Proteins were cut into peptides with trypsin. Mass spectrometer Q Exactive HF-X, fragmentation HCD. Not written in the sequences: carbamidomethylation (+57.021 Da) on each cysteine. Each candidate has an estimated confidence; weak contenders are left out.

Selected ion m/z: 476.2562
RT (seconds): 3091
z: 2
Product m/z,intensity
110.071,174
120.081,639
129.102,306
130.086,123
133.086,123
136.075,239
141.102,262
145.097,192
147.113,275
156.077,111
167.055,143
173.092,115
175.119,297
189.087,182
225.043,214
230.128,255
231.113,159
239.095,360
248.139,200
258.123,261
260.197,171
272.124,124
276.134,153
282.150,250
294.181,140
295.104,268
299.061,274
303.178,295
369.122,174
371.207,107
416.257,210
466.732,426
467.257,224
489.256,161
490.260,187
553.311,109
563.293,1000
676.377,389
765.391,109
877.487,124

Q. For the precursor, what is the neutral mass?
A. The expression (m/z − 1.00728) × 2 evaluates to 950.498 Da.

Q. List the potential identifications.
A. QFLPYQR (95%)

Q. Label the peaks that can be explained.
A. 175.12 -> y1 +R, 303.18 -> y2 +Q, 563.29 -> y4 +PY, 282.15 -> y4 2+, 676.38 -> y5 +L, 276.13 -> b2 +QF, 258.12 -> b2-H2O, 371.21 -> b3-H2O, 248.14 -> a2, 120.08 -> immonium F, 136.08 -> immonium Y

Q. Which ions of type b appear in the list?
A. b2.

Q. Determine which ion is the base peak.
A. The peak at m/z 563.293 is assigned to y4, which represents the last 4 residues (PYQR), charge 1+.

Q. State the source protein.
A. Uncharacterized protein (A0A0F7SQG8), residues 315 to 321.

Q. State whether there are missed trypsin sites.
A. Zero.